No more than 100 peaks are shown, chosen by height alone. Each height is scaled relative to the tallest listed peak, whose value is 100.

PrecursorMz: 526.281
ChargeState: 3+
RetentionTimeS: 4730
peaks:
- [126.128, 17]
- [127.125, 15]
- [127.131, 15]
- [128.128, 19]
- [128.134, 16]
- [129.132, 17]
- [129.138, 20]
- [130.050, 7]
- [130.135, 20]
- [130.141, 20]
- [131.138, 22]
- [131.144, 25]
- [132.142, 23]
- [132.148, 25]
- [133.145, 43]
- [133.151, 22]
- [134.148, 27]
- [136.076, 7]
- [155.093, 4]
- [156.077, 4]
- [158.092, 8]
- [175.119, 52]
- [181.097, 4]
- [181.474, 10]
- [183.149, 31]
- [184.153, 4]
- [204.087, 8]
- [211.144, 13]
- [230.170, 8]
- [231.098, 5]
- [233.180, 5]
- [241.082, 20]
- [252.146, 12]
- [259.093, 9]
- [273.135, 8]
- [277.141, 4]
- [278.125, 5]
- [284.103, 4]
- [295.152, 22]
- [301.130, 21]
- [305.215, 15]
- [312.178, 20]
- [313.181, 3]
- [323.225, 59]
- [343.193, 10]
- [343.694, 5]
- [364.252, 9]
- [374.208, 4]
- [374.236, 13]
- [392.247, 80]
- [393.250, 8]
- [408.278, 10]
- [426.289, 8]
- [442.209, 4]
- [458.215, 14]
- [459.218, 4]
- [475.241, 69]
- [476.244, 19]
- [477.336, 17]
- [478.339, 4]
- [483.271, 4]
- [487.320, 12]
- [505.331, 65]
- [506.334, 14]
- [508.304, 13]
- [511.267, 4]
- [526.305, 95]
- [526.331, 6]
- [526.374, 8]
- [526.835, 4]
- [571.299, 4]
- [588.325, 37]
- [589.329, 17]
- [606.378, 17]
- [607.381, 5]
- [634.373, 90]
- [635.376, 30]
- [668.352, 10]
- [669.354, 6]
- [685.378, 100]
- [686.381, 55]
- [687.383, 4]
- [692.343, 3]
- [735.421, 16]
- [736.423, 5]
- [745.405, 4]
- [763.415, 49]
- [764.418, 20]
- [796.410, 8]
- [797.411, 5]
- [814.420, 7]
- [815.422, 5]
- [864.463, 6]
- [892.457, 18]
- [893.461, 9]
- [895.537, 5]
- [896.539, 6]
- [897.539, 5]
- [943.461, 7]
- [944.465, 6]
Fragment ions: y1 +R 175.119, y2 +H 312.178, y3 +Y 475.241, y4 +I 588.325, y5 +P 685.378, y5^2+ 343.193, y6 +E 814.420, y7 +E 943.461, b1 +(tmtpro)-S 392.247, b2 +L 505.331, b3 +E 634.373, b4 +E 763.415, b5 +E 892.457, y1-17 158.092, y2-17 295.152, y3-17 458.215, y4-17 571.299, y5-17 668.352, y6-18 796.410, b2-18 487.320, b4-18 745.405, a1 364.252, a2 477.336, a3 606.378, a4 735.421, a5 864.463, int(PI-28) 183.149, int(PI) 211.144, int(EE-28) 231.098, int(EE-18) 241.082, int(EE) 259.093, int(YH-28) 273.135, int(YH) 301.130, int(PIY) 374.208, int(PIYH) 511.267, imm. Y 136.076, tag ion 305.215, tag reporter 126.128, tag reporter 127.125, tag reporter 127.131, tag reporter 128.128, tag reporter 128.134, tag reporter 129.132, tag reporter 129.138, tag reporter 130.135, tag reporter 130.141, tag reporter 131.138, tag reporter 131.144, tag reporter 132.142, tag reporter 132.148, tag reporter 133.145, tag reporter 133.151, tag reporter 134.148, int(PI-28) isotope 184.153, y2 isotope 313.181, y5^2+ isotope 343.694, b1 isotope 393.250, y3-17 isotope 459.218, y3 isotope 476.244, a2 isotope 478.339, b2 isotope 506.334, y4 isotope 589.329, a3 isotope 607.381, b3 isotope 635.376, y5-17 isotope 669.354, y5 isotope 686.381, y5 2nd isotope 687.383, a4 isotope 736.423, b4 isotope 764.418, y6-18 isotope 797.411, y6 isotope 815.422, b5 isotope 893.461, y7 isotope 944.465
Rank 1: (tmtpro)-SLEEEPIYHR 99%
Mods: a TMTpro tag on the N-terminus
Formula: C64[13C]7H110N16[15N]2O22
Share of listed intensity explained: 82%
Bonds covered: 9 of 9
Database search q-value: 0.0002
Source protein: Protein phosphatase 1 regulatory subunit 12B (Ppp1r12b, Q8BG95)
Location: 705-714
Observed mass: 1575.821 Da
Order not shown by the fragments: none

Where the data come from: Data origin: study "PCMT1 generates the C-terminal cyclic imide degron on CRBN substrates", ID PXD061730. The study covers Homo sapiens and Mus musculus. enzyme=trypsin. Mass spectrometer Orbitrap Eclipse, fragmentation HCD.